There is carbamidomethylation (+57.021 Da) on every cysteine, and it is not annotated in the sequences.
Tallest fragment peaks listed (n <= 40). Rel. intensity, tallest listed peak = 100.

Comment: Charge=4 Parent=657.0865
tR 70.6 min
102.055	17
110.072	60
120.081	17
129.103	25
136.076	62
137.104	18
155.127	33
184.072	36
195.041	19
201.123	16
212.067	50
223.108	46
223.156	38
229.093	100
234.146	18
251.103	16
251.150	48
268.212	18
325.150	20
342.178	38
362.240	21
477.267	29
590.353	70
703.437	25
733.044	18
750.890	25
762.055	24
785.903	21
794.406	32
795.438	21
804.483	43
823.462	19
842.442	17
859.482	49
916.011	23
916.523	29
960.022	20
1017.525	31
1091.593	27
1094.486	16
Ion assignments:
234.146: y2+ +SK
362.240: y3+ +K
477.267: y4+ +D
590.353: y5+ +I
703.437: y6+ +I
804.483: y7+ +T
1091.593: y10+ +GTE
823.462: y15++
960.022: y17++ +CI
1017.525: y18++ +D
733.044: y19+++ +Y
762.055: y20+++ +S
229.093: b2+ +NN
342.178: b3+ +L
129.103: y1-H2O+
212.067: b2-NH3+
325.150: b3-NH3+
201.123: internal LS
223.108: internal SY-CO
251.103: internal SY
102.055: immonium E
136.076: immonium Y
Peptide: NNLSYDCIGRLEVGTETIIDKSK (99%)
Modified residues: only the fixed ones; Monoisotopic mass: 2624.3116 Da; Precursor error: +2.0 ppm; Explained intensity: 59%; Backbone bonds with an ion: 13 of 22; From protein: Hydroxymethylglutaryl-CoA synthase, cytoplasmic (HMGCS1, Q01581); Protein positions: 80-102; Stretches of unproven order: C7-I8, G9-V13, G14-E16, S22-K23

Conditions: Sample species: Homo sapiens. Sample conditions: extract: whole proteome; method: triplex SILAC (light/medium/heavy), basic reversed-phase fractionation, Q Exactive; silac mix: light DMSO, medium lenalidomide 1 uM, heavy lenalidomide 10 uM; fraction: 08. The peptides come from proteins digested with trypsin. Method used for fragmentation: HCD.